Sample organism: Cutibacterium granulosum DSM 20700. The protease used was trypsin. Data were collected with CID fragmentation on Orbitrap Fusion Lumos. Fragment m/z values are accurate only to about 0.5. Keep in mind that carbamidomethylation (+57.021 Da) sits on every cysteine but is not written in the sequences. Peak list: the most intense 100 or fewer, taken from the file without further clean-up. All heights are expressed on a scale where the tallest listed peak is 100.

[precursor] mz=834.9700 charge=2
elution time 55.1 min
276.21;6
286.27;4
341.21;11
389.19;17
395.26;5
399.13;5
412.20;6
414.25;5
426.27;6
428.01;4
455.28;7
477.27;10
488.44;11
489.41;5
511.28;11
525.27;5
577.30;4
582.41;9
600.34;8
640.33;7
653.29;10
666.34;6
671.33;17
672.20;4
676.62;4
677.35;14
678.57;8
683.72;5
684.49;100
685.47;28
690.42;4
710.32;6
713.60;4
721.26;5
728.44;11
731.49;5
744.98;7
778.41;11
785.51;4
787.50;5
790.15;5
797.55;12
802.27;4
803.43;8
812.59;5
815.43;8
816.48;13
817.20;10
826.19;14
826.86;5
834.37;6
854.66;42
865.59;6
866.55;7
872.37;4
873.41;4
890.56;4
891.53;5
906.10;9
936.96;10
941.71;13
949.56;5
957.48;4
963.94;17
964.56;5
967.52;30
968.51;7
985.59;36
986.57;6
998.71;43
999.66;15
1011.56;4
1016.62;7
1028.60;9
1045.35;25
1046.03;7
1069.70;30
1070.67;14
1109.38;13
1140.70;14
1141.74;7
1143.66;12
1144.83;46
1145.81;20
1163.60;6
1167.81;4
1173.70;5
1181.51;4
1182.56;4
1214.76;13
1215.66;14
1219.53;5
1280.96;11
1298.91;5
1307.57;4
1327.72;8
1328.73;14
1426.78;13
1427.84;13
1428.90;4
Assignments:
276.21 y2
389.19 y3
488.44 y4
684.49 y6
797.55 y7
854.66 y8
941.71 y9
998.71 y10
1069.70 y11
1140.70 y12
1298.91 y14
778.41 y17 2+
600.34 b7
671.33 b8
728.44 b9
815.43 b10
872.37 b11
985.59 b12
511.28 b6-H2O
582.41 b7-H2O
653.29 b8-H2O
710.32 b9-H2O
967.52 b12-H2O
1163.60 b14-H2O
787.50 a10
826.19 precursor-H2O 2+
672.20 b8 isotope
685.47 y6 isotope
968.51 b12-H2O isotope
986.57 b12 isotope
999.66 y10 isotope
1070.67 y11 isotope
1141.74 y12 isotope
Ranked matches: {"LDAAGTAAGSGIPVVLTR": "99%"}
Mods: none; Chemical formula: C72H125N21O24; Calculated monoisotopic mass: 1667.9206 Da; Share of listed intensity explained: 51%; Protein match: Glutamate 5-kinase (proB, A0A9X5LUE2); Measured neutral mass: 1667.925 Da